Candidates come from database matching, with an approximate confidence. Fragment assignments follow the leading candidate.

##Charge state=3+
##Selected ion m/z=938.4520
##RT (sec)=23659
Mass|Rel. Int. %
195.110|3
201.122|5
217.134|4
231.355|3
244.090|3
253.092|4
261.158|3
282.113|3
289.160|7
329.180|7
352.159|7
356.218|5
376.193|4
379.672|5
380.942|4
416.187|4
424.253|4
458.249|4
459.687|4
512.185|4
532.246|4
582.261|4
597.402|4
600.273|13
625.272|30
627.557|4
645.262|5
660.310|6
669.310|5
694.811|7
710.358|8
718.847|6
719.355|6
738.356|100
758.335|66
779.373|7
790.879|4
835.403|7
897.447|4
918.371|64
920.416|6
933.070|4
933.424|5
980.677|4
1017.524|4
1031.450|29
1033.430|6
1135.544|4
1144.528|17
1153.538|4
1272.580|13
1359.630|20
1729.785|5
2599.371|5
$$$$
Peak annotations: 289.160 y2 +NR, 532.246 y4 +NE, 758.335 y6 +PE, 379.672 y6^2, 918.371 y7 +C[Carbamidomethyl], 459.687 y7^2, 1031.450 y8 +L, 1144.528 y9 +L, 1272.580 y11 +GA, 1359.630 y12 +S, 253.092 b2 +HD, 352.159 b3 +V, 512.185 b4 +C[Carbamidomethyl], 625.272 b5 +I, 738.356 b6 +I, 835.403 b7 +P, 1153.538 b11, 1135.544 b11-H2O, 669.310 b13-H2O^2, 718.847 b14-H2O^2, 790.879 b16-H2O^2, 710.358 a6, 201.122 int. TV, 244.090 int. EN, 329.180 int. SGAL, 416.187 int. PFGGG, 719.355 b14-H2O^2+i
ID: HDVC[Carbamidomethyl]IIPFGGGTTVSGALLC[Carbamidomethyl]PENENR, probability 99%
Molecular formula: C119H189N35O40S2; Monoisotopic mass: 2812.3272 Da; Explained intensity: 77%; Cleavages seen: 15 of 25; From protein: Alkylglycerone-phosphate synthase (TRIADDRAFT_31058, B3S8N9); Measured neutral mass: 2812.334 Da; Order taken from the database: H1-D2, F8-G11, T12-V14, G16-A17, P21-E22, N23-E24, N25-R26

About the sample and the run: Sample origin: Trichoplax sp. H2. Conditions of this sample: material: whole animals. For digestion, trypsin was used. Instrument: Q Exactive, HCD.